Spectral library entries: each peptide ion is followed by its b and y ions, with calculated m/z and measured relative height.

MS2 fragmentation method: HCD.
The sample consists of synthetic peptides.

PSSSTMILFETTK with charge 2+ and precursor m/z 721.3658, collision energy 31
147.1128 ... 20 (y1)
185.0921 ... 80 (b2)
248.1605 ... 26 (y2)
272.1241 ... 22 (b3)
349.2082 ... 41 (y3)
359.1561 ... 15 (b4)
460.2038 ... 8 (b5)
478.2508 ... 38 (y4)
591.2443 ... 22 (b6)
625.3192 ... 80 (y5)
704.3284 ... 28 (b7)
738.4033 ... 100 (y6)
817.4124 ... 15 (b8)
851.4873 ... 72 (y7)
964.4808 ... 9 (b9)
982.5278 ... 67 (y8)
1083.5754 ... 48 (y9)
1093.5234 ... 7 (b10)
1170.6075 ... 42 (y10)
1257.6395 ... 88 (y11)
1344.6715 ... 87 (y12)

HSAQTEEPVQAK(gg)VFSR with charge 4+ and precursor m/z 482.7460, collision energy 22
175.1190 ... 3 (y1)
212.6006 ... 3 (b4(2+))
225.0982 ... 2 (b2)
262.1510 ... 5 (y2)
263.1244 ... 2 (b5(2+))
296.1353 ... 4 (b3)
317.1786 ... 2 (y7(3+))
327.6457 ... 3 (b6(2+))
375.7165 ... 4 (y5(2+))
382.5524 ... 13 (y9(3+))
392.1670 ... 3 (b7(2+))
409.2194 ... 19 (y3)
411.2350 ... 4 (y6(2+))
424.1939 ... 18 (b4)
474.2320 ... 19 (b12(3+))
475.2643 ... 4 (y7(2+))
502.2633 ... 2 (y12(3+))
508.2878 ... 16 (y4)
524.7985 ... 5 (y8(2+))
525.2416 ... 13 (b5)
573.3250 ... 100 (y9(2+))
637.8462 ... 18 (y10(2+))
654.2842 ... 21 (b6)
702.3675 ... 4 (y11(2+))
750.4257 ... 4 (y5)
752.8914 ... 3 (y12(2+))
783.3268 ... 10 (b7)
821.4628 ... 6 (y6)
949.5214 ... 6 (y7)

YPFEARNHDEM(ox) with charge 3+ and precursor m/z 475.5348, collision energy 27
166.0532 ... 16 (y1)
261.1234 ... 4 (b2)
295.0958 ... 3 (y2)
410.1228 ... 2 (y3)
444.6851 ... 5 (y7(2+))
508.2408 ... 2 (b8(2+))
509.2064 ... 6 (y8(2+))
565.7543 ... 5 (b9(2+))
582.7405 ... 44 (y9(2+))
631.2670 ... 100 (y10(2+))
888.3629 ... 2 (y7)
1017.4055 ... 3 (y8)
1164.4739 ... 1 (y9)

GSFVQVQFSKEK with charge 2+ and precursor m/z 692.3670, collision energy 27
147.1128 ... 15 (y1)
276.1554 ... 11 (y2)
292.1292 ... 41 (b3)
391.1976 ... 36 (b4)
404.2504 ... 8 (y3)
491.2824 ... 24 (y4)
497.2718 ... 14 (y8(2+))
519.2562 ... 14 (b5)
546.8060 ... 39 (y9(2+))
618.3246 ... 11 (b6)
619.3142 ... 3 (b11(2+))
620.3402 ... 44 (y10(2+))
638.3508 ... 29 (y5)
663.8563 ... 12 (y11(2+))
746.3832 ... 4 (b7)
766.4094 ... 50 (y6)
865.4778 ... 74 (y7)
893.4516 ... 4 (b8)
980.4836 ... 2 (b9)
993.5364 ... 100 (y8)
1092.6047 ... 28 (y9)
1108.5786 ... 1 (b10)
1237.6212 ... 11 (b11)
1239.6732 ... 2 (y10)

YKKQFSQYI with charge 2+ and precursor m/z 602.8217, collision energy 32
132.1019 ... 38 (y1)
292.1656 ... 32 (b2)
295.1652 ... 100 (y2)
391.7134 ... 9 (b6(2+))
420.2605 ... 4 (b3)
423.2238 ... 4 (y3)
455.7427 ... 20 (b7(2+))
521.2900 ... 10 (y8(2+))
537.2744 ... 17 (b8(2+))
548.3191 ... 22 (b4)
695.3875 ... 23 (b5)
910.4781 ... 75 (b7)
913.4778 ... 58 (y7)
1041.5728 ... 7 (y8)
1073.5415 ... 15 (b8)

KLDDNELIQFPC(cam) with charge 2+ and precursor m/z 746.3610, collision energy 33
179.0485 ... 21 (y1)
276.1013 ... 100 (y2)
423.1697 ... 10 (y3)
715.3257 ... 4 (b6)
828.4098 ... 8 (b7)
941.4938 ... 5 (b8)
1069.5524 ... 5 (b9)
1216.6208 ... 3 (b10)